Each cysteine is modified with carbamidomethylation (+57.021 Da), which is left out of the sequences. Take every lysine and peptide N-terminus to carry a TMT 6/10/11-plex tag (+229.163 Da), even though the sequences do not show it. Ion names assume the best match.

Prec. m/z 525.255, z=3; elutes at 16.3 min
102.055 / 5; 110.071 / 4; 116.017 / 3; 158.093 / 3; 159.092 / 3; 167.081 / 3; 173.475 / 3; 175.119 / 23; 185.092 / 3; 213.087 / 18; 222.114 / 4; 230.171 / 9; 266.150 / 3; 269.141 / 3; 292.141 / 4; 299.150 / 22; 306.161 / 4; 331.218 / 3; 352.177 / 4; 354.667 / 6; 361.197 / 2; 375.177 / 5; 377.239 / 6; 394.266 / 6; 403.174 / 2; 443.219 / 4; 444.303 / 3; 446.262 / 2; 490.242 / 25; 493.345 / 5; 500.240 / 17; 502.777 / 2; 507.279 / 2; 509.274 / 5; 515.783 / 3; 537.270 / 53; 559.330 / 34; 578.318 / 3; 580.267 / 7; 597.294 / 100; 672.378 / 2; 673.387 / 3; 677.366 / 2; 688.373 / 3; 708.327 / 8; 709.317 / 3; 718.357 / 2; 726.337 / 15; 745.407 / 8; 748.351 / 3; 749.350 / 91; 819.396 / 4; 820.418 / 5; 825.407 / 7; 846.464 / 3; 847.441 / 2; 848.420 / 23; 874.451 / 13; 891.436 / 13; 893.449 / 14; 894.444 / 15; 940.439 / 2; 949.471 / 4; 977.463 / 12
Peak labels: 102.06 = immonium E, 110.07 = immonium H, 158.09 = y1-NH3+, 175.12 = y1+, 185.09 = int(PD-CO), 213.09 = int(PD), 222.11 = y3++, 230.17 = intact tag, 292.14 = int(PGH), 299.15 = y5++, 306.16 = y2+, 354.67 = y6-H2O++, 377.24 = b1+, 443.22 = y3+, 500.24 = y4+, 509.27 = a2+, 537.27 = b2+, 580.27 = y5-NH3+, 597.29 = y5+, 708.33 = y6-H2O+, 709.32 = y6-NH3+, 726.34 = y6+, 749.35 = b4+, 825.41 = y7+, 848.42 = b5+, 940.44 = y8+, 949.47 = a6+, 977.46 = b6+
Putative peptide: FCPDVEPGHMR (99%)
Elemental formula: C65[13C]4H105N18[15N]O19S2
Theoretical neutral mass: 1572.7380 Da
Cleavages seen: 10 of 10
Species: Chlamydomonas reinhardtii
Precursor neutral mass: 1572.743 Da
Order taken from the database: none

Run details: The sample was sourced from Chlamydomonas reinhardtii. Experimental condition: material: extracellular vesicles from culture medium. Enzyme: trypsin. Spectra were acquired by HCD fragmentation; the instrument was Orbitrap Fusion.